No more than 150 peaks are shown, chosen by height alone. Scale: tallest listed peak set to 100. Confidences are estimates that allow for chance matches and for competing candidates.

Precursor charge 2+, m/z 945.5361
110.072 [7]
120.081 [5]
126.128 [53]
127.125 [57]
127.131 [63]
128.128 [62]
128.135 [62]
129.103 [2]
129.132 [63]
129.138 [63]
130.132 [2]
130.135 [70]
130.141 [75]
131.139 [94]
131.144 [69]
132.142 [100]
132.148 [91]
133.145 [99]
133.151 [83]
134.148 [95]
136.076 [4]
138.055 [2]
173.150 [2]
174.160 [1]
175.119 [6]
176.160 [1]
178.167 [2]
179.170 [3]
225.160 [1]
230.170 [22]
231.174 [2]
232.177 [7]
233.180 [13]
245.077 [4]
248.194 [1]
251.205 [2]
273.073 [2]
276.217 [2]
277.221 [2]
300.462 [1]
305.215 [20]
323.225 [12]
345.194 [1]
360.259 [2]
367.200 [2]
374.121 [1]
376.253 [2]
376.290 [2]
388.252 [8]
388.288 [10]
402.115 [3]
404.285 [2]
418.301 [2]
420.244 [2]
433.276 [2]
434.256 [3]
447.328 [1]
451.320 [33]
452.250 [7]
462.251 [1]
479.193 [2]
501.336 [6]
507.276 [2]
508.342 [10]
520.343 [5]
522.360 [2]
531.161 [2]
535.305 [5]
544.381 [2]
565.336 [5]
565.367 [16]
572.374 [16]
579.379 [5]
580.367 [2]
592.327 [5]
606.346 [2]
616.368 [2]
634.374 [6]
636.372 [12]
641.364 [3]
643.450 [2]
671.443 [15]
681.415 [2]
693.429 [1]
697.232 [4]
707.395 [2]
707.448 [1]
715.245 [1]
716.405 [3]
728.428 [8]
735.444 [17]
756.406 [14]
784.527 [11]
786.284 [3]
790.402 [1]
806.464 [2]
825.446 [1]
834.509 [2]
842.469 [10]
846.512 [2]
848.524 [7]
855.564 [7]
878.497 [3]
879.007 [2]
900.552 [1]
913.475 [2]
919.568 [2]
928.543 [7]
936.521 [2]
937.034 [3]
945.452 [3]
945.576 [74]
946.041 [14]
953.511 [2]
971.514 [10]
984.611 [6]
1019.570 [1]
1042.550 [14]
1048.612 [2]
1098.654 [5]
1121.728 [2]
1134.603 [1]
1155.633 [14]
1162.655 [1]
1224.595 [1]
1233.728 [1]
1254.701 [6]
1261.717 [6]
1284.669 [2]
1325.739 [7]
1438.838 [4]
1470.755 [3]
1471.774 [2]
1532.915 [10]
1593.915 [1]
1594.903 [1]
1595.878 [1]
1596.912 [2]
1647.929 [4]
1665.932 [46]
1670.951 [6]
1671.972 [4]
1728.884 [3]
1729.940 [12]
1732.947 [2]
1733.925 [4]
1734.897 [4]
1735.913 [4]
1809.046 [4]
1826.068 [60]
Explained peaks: 451.320 [y1]; 508.342 [y2]; 565.367 [y3]; 728.428 [y4]; 842.469 [y5]; 971.514 [y6]; 1042.550 [y7]; 1155.633 [y8]; 1254.701 [y9]; 1325.739 [y10]; 452.250 [b1]; 565.336 [b2]; 636.372 [b3]; 735.444 [b4]; 848.524 [b5]; 919.568 [b6]; 1048.612 [b7]; 1162.655 [b8]; 825.446 [y5-NH3]; 953.511 [y6-H2O]; 501.336 [b2-CH4SO]; 572.374 [b3-CH4SO]; 671.443 [b4-CH4SO]; 784.527 [b5-CH4SO]; 855.564 [b6-CH4SO]; 984.611 [b7-CH4SO]; 1098.654 [b8-CH4SO]; 1261.717 [b9-CH4SO]; 707.448 [a4]; 136.076 [imm Y]; 305.215 [cleaved tag]; 126.128 [reporter ion]; 127.125 [reporter ion]; 127.131 [reporter ion]; 128.128 [reporter ion]; 128.135 [reporter ion]; 129.132 [reporter ion]; 129.138 [reporter ion]; 130.132 [reporter ion]; 130.135 [reporter ion]; 130.141 [reporter ion]; 131.139 [reporter ion]; 131.144 [reporter ion]; 132.142 [reporter ion]; 132.148 [reporter ion]; 133.145 [reporter ion]; 133.151 [reporter ion]; 134.148 [reporter ion]
Call: [+304.2071]-M[+15.9949]LAVLAENYGGK[+304.2071]
Match confidence: 99%
Modified residues: a TMTpro tag on the N-terminus, oxidation on M1 and a TMTpro tag on K12
Molecular formula: C72[13C]14H142N16[15N]4O24S
Theoretical neutral mass: 1889.0578 Da
Precursor mass error: -0.1 ppm
Taxon: Python bivittatus
Stretches of unproven order: none

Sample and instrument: Sampled organism(s): Python bivittatus. The sample: material: heart ventricle tissue; mixed: pooled feeding timepoints (TMT multiplex). Protease: trypsin. MS instrument: Q Exactive HF-X. Fragment peaks have been charge-reduced to 1+ wherever their charge could be determined.